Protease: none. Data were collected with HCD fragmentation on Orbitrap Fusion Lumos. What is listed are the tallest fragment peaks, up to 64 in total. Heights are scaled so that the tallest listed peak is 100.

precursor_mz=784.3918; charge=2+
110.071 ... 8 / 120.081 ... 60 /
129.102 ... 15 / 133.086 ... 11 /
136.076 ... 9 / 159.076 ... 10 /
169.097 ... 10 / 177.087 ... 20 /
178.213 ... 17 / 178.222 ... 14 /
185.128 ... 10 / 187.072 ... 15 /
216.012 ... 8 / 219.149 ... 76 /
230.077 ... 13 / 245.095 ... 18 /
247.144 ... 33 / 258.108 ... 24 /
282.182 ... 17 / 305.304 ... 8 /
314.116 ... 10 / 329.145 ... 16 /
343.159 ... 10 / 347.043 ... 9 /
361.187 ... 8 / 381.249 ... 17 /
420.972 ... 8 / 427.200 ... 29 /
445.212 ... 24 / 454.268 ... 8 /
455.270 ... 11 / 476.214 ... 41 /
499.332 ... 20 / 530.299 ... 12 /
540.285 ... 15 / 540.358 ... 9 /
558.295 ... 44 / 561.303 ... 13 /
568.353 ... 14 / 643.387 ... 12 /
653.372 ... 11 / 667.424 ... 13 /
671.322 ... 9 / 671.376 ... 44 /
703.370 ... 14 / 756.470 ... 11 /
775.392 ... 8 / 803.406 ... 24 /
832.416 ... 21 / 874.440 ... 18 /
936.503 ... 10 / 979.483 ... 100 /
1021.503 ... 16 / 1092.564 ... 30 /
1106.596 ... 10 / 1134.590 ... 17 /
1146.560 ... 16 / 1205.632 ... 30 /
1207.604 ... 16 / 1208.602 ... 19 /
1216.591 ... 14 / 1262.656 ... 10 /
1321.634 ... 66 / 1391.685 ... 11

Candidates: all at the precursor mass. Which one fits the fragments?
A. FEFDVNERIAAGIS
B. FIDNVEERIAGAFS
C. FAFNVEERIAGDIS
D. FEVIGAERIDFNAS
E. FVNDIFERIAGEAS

Candidate E. b and y ions matched to peaks: 0 for A, 1 for B, 0 for C, 2 for D and 15 for E.

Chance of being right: 99%
Peak identities:
ion	m/z
imm(F)	120.081
y2-H2O	159.076
y2	177.087
internal IA	185.128
internal GE	187.072
a2	219.149
internal ND	230.077
b2	247.144
internal AGE	258.108
internal VND	329.145
internal NDI	343.159
b3	361.187
b4	476.214
y7	703.370
precursor-H2O^2+	775.392
y8	832.416
y9	979.483
b8	1021.503
y10	1092.564
a9	1106.596
b9	1134.590
b10	1205.632
y11	1207.604
y11 M+1	1208.602
b11	1262.656
y12	1321.634
b12	1391.685